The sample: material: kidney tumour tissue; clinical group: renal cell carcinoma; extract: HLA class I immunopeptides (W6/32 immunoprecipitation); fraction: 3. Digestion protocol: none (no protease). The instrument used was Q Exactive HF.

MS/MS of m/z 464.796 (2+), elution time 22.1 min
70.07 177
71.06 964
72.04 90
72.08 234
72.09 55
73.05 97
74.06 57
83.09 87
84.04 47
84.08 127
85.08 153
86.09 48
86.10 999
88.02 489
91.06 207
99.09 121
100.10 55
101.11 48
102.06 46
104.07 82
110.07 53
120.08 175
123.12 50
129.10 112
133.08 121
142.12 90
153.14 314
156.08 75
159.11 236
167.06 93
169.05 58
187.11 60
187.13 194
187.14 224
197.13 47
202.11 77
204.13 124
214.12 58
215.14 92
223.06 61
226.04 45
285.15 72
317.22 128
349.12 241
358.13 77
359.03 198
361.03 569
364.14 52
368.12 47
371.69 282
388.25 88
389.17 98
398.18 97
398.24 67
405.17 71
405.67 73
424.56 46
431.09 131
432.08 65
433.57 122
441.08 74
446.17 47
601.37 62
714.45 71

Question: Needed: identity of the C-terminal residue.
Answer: Lysine, K.

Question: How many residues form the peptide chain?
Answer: The peptide is 9 residues long.

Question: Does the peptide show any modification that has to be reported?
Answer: No modifications to list.

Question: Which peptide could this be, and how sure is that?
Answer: LTLNVALGK [0.99]

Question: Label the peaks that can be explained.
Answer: 72.08 (immonium V), 74.06 (immonium T), 84.08 (immonium K-NH3), 86.10 (immonium L/I), 101.11 (immonium K), 129.10 (y1-H2O), 187.11 (y2-NH3), 187.14 (a2), 197.13 (b2-H2O), 204.13 (y2), 215.14 (b2), 285.15 (internal-NVA), 317.22 (y3), 388.25 (y4), 398.24 (internal-LNVA), 601.37 (y6), 714.45 (y7)

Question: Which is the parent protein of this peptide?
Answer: 2-oxoglutarate and iron-dependent oxygenase domain-containing protein 2 (OGFOD2, Q6N063), residues 241 to 249.

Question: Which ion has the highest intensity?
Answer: Ion immonium L/I is the peak at m/z 86.10: the immonium ion of leucine or isoleucine.

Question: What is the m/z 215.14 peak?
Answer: The peak at m/z 215.14 is the ion b2, which here means the first 2 residues (LT), charge 1+.

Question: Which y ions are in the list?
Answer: y2, y3, y4, y6 and y7.